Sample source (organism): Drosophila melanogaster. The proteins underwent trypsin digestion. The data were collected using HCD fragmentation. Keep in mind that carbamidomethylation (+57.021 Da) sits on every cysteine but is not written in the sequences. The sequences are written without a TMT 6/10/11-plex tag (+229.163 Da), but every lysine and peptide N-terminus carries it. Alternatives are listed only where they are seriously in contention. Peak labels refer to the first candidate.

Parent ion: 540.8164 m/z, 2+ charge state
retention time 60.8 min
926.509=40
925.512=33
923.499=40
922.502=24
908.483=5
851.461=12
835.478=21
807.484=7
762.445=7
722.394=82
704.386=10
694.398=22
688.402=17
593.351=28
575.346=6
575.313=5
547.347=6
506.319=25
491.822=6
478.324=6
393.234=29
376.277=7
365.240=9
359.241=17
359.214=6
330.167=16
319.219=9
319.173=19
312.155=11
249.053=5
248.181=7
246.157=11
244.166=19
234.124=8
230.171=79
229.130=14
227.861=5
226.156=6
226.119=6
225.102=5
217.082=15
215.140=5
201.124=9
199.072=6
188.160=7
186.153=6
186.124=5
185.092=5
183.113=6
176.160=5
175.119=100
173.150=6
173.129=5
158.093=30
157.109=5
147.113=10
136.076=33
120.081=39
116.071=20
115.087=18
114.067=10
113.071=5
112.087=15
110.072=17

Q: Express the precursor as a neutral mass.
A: Evaluating 2 × (m/z − 1.00728) gives 1079.618 Da.

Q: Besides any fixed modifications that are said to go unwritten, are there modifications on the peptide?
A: No, there is none to report.

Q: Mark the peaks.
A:
112.087  imm. R-NH3
136.076  imm. Y
157.109  y1-H2O
158.093  y1-NH3
173.129  internal-IS-CO
175.119  y1
183.113  internal-IS-H2O
199.072  internal-SE-H2O
201.124  internal-IS
217.082  internal-SE
229.130  y2-NH3
230.171  whole tag
246.157  y2
312.155  internal-ISE-H2O
330.167  internal-ISE
359.241  y3
365.240  a1
393.234  b1
478.324  a2
506.319  b2
575.313  y5
575.346  b3-H2O
593.351  b3
688.402  y6
694.398  a4
704.386  b4-H2O
722.394  b4
807.484  a5
835.478  b5

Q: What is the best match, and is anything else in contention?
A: YISELAR (very high)

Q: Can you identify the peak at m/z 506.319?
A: m/z 506.319 is identified as b2, representing the first 2 residues (YI), charge 1+.